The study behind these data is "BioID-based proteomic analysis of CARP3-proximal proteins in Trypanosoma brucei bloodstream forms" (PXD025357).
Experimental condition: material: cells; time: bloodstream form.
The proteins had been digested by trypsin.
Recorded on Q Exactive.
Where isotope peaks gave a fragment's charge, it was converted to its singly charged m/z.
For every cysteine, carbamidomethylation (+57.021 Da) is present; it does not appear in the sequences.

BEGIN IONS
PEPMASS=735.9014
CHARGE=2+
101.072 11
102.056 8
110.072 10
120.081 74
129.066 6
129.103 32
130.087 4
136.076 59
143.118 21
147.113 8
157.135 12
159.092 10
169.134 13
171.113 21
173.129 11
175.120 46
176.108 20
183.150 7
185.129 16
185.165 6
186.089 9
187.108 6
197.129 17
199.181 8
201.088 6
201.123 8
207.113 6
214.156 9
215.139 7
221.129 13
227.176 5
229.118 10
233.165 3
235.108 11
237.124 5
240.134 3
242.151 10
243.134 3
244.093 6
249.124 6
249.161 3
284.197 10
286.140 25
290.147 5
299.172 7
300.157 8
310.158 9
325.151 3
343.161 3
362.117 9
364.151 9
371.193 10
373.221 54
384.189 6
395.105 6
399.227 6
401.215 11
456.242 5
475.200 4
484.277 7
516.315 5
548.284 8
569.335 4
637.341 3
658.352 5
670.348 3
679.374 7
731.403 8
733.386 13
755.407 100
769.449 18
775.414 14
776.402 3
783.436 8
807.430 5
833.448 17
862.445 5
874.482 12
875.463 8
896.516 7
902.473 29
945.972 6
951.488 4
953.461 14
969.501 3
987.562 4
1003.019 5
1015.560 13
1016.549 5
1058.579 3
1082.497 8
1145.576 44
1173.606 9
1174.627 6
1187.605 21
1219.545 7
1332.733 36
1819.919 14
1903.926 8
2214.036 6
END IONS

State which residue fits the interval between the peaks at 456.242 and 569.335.
It works out to 113.093, which fits leucine or isoleucine (L/I) (residue mass 113.084).

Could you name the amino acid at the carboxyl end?
Arginine, R.

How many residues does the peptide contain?
14 residues.

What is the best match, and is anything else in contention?
GLIGDLFPGLDPTR [almost certain, 99%]

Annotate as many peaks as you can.
immonium F 120.081
a2 143.118
b2 171.113
y1 175.120
b3 284.197
int(IGD) 286.140
y3 373.221
int(LIGD) 399.227
b5 456.242
b6 569.335
y6 658.352
y7 755.407
y8 902.473
y9 1015.560
y11 1187.605